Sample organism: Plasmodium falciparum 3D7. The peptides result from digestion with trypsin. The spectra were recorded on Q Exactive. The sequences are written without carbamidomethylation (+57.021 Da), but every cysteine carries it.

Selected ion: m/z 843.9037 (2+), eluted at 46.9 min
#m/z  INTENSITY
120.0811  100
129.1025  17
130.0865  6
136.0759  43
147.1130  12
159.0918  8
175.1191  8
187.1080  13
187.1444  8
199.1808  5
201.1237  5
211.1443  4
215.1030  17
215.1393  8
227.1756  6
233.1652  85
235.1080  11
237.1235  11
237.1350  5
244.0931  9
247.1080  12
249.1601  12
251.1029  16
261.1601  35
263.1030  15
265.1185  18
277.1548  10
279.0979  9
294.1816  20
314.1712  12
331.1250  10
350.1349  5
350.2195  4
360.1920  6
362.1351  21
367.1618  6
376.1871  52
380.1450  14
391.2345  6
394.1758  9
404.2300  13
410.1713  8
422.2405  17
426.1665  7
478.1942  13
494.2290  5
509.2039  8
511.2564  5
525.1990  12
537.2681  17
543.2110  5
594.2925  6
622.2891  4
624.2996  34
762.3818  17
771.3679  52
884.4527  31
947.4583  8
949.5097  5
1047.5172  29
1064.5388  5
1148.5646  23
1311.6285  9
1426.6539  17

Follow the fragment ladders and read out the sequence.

The precursor sits at m/z 843.9037 with charge 2+, so the neutral mass is 1685.793 Da.

Reading the y ions from the C-terminus, with water plus a proton (19.018) as the start:
y1 147.1130: +128.0952 = K
y2 294.1816: +147.0686 = F
y3 422.2405: +128.0589 = Q
y4 537.2681: +115.0276 = D
y5 624.2996: +87.0315 = S
y6 771.3679: +147.0683 = F
y7 884.4527: +113.0848 = L/I
y8 1047.5172: +163.0645 = Y
y9 1148.5646: +101.0474 = T
y10 1311.6285: +163.0639 = Y
y11 1426.6539: +115.0254 = D
The whole peptide (MH+) lies 260.15 above the last y ion, matching tentatively F + L/I, order unknown

With a proton (1.007) as the starting point, the b ladder from the N-terminus reads:
b2 261.1601: +260.1528 = tentatively F + L/I, order unknown
b3 376.1871: +115.0270 = D

Together the steps give [gap 260.1528]DYTYLFSDQFK, with each open stretch written as its mass. L is written for L/I.

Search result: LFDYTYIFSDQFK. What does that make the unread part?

260.1528 = LF (calculated 260.152)
Whole peptide: calculated 1685.798 Da, measured 1685.793.

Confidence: secure
Identified fragments:
* 120.0811 = immonium F
* 129.1025 = y1-H2O
* 130.0865 = y1-NH3
* 136.0759 = immonium Y
* 147.1130 = y1
* 233.1652 = a2
* 235.1080 = int FS
* 237.1235 = int YT-CO
* 244.0931 = int DQ
* 247.1080 = int YT-H2O
* 251.1029 = int DY-CO
* 261.1601 = b2
* 263.1030 = int FD
* 265.1185 = int YT
* 277.1548 = y2-NH3
* 279.0979 = int DY
* 294.1816 = y2
* 331.1250 = int SDQ
* 350.1349 = int FSD
* 362.1351 = int DYT-H2O
* 376.1871 = b3
* 380.1450 = int DYT
* 404.2300 = y3-H2O
* 422.2405 = y3
* 426.1665 = int FDY
* 478.1942 = int FSDQ
* 511.2564 = int YIFS
* 537.2681 = y4
* 543.2110 = int DYTY
* 622.2891 = b5-H2O
* 624.2996 = y5
* 771.3679 = y6
* 884.4527 = y7
* 1047.5172 = y8
* 1148.5646 = y9
* 1311.6285 = y10
* 1426.6539 = y11